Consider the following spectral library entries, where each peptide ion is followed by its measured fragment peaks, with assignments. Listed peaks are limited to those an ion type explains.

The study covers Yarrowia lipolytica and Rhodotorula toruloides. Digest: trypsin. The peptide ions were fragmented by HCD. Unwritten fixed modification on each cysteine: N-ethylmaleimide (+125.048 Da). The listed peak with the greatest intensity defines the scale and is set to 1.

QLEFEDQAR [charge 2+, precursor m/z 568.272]
mz 120.08 intensity 0.12 "immonium F"
mz 175.12 intensity 0.06 "y_1"
mz 214.15 intensity 0.22 "a_2"
mz 224.14 intensity 0.11 "b_2-H2O"
mz 225.12 intensity 0.10 "b_2-NH3"
mz 242.15 intensity 0.07 "b_2"
mz 246.15 intensity 0.05 "y_2"
mz 249.12 intensity 0.03 "EF-CO internal"
mz 259.11 intensity 0.03 "EF-H2O internal"
mz 277.12 intensity 0.05 "EF internal"
mz 353.18 intensity 0.06 "b_3-H2O"
mz 354.16 intensity 0.12 "b_3-NH3"
mz 357.19 intensity 0.02 "y_3-NH3"
mz 371.19 intensity 0.04 "b_3"
mz 374.21 intensity 0.17 "y_3"
mz 383.18 intensity 0.05 "y_6++"
mz 392.14 intensity 0.01 "FED internal"
mz 489.24 intensity 0.27 "y_4"
mz 501.23 intensity 0.02 "b_4-NH3"
mz 559.27 intensity 1.00 "precursor-H2O++"
mz 600.27 intensity 0.05 "y_5-H2O"
mz 618.28 intensity 0.37 "y_5"
mz 629.29 intensity 0.01 "b_5-H2O"
mz 744.32 intensity 0.04 "b_6-H2O"
mz 765.35 intensity 0.49 "y_6"
mz 872.37 intensity 0.02 "b_7-H2O"
mz 876.38 intensity 0.11 "y_7-H2O"
mz 894.39 intensity 0.60 "y_7"
mz 943.41 intensity 0.02 "b_8-H2O"
mz 1007.48 intensity 0.06 "y_8"
Confidence: near certain, 99%